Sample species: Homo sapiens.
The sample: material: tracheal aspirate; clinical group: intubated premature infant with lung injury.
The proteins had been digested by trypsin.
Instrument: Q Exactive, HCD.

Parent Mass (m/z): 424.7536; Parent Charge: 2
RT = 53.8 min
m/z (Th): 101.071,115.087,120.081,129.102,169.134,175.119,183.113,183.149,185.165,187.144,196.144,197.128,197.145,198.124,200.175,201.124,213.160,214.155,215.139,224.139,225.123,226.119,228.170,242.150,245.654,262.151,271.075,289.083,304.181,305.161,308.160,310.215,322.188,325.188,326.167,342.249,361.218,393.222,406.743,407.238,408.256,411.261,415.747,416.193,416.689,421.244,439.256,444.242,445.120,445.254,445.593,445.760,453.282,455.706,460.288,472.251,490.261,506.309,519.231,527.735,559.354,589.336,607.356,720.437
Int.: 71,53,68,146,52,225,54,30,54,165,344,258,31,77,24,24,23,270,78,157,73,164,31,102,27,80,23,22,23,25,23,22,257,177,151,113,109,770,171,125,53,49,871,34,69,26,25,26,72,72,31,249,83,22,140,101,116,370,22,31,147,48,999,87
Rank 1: QLTLAFR
Estimated probability: 0.99
Error: +1.2 ppm | Intensity explained: 62% | Organism: Homo sapiens | Stretches of unproven order: none
Annotation: {"a1": 101.071, "F immonium": 120.081, "y1": 175.119, "LT-CO internal": 187.144, "LT-H2O internal": 197.128, "a2": 214.155, "LT internal": 215.139, "b2-H2O": 224.139, "b2-NH3": 225.123, "b2": 242.150, "y5²⁺": 304.181, "y2-NH3": 305.161, "y2": 322.188, "b3-H2O": 325.188, "b3-NH3": 326.167, "y3": 393.222, "prec-H2O²⁺": 415.747, "b4-NH3": 439.256, "y4": 506.309, "y5": 607.356, "y6": 720.437}